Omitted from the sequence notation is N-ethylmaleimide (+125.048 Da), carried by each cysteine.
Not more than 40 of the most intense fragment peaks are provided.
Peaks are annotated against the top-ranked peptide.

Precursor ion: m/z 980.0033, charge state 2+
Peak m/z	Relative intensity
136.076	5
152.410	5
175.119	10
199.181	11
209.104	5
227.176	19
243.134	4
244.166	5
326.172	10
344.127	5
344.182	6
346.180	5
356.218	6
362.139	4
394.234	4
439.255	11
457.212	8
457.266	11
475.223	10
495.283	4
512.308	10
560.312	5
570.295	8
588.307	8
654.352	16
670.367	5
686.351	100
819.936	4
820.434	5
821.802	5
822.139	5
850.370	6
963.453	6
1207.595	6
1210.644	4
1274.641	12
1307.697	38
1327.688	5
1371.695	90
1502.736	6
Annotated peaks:
175.119,y_1
850.370,y_7
963.453,y_8
1274.641,y_11
1371.695,y_12
686.351,y_12 2+
1502.736,y_13
227.176,b_2
356.218,b_3
457.266,b_4
588.307,b_5
1210.644,y_11-CH4SO
1307.697,y_12-CH4SO
654.352,y_12-CH4SO 2+
439.255,b_4-H2O
570.295,b_5-H2O
199.181,a_2
560.312,a_5
243.134,LE internal
326.172,LET-H2O internal
344.127,ETM-H2O internal
344.182,LET internal
362.139,ETM internal
475.223,LETM internal
Suggested sequence: ILETMPPTLLQAEAM(ox)ER, 0.99
Molecular formula: C84H143N21O28S2 | Precursor error: +3.4 ppm | Intensity explained: 83% | Protein match: Lysine-specific demethylase 5 (Kdm5, Q9VMJ7) | Taxon: Drosophila melanogaster | Order taken from the database: P7-L9, Q11-E16

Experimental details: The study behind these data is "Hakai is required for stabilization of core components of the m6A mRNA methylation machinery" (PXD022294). The sample under study is from Drosophila melanogaster. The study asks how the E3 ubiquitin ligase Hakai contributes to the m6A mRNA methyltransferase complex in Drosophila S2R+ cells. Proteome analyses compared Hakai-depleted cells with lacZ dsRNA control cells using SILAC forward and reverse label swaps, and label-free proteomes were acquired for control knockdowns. Experimental condition: strain: S2R+; material: cells; genotype: control knockdown (lacZ dsRNA). The digesting enzyme was trypsin. Acquisition details: instrument Q Exactive Plus, fragmentation HCD.